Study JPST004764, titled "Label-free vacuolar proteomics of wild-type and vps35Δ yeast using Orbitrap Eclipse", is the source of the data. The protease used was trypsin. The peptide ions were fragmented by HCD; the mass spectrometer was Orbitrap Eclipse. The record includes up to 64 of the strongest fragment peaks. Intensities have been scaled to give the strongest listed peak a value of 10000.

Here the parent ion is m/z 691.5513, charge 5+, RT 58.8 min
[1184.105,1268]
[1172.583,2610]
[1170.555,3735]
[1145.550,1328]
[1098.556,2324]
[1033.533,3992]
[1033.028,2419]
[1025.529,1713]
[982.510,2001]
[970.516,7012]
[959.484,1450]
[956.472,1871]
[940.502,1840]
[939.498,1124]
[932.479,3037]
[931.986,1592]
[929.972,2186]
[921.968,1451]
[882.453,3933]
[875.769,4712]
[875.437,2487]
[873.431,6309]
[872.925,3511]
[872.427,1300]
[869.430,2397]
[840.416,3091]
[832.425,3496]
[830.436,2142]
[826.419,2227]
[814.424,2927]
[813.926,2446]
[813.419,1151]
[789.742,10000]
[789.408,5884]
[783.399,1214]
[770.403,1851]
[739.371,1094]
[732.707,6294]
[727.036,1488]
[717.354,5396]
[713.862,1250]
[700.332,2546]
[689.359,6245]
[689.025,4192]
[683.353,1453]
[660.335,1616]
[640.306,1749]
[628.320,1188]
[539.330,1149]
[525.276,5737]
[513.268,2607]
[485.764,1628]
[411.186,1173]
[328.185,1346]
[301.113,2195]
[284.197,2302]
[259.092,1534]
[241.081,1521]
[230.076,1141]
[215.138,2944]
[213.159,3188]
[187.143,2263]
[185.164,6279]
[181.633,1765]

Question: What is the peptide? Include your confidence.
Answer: VINDAFGIEEGLMTTVHSLTATQK(cam)TVDGPSHK [90%]

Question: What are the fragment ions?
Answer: 185.164 is a2, 187.143 is internal LT-CO, 213.159 is b2, 215.138 is internal LT, 230.076 is internal ND, 241.081 is internal EE-H2O, 259.092 is internal EE, 301.113 is internal NDA, 513.268 is b5, 525.276 is y5, 640.306 is y6, 660.335 is b6, 689.025 is y19(3+), 689.359 is a7, 700.332 is b7-NH3, 713.862 is y13(2+), 717.354 is b7, 732.707 is y20(3+), 739.371 is y7, 770.403 is y14(2+), 789.408 is y22(3+), 789.742 is y22(3+) isotope, 813.419 is b8-NH3, 813.926 is y15(2+), 814.424 is y15(2+) isotope, 830.436 is b8, 832.425 is y23(3+), 840.416 is y8, 875.437 is y24(3+), 875.769 is y24(3+) isotope, 882.453 is y16(2+), 931.986 is y17(2+), 959.484 is b9, 982.510 is y18(2+), 1025.529 is y9, 1033.028 is y19(2+), 1033.533 is y19(2+) isotope, 1098.556 is y20(2+), 1145.550 is b11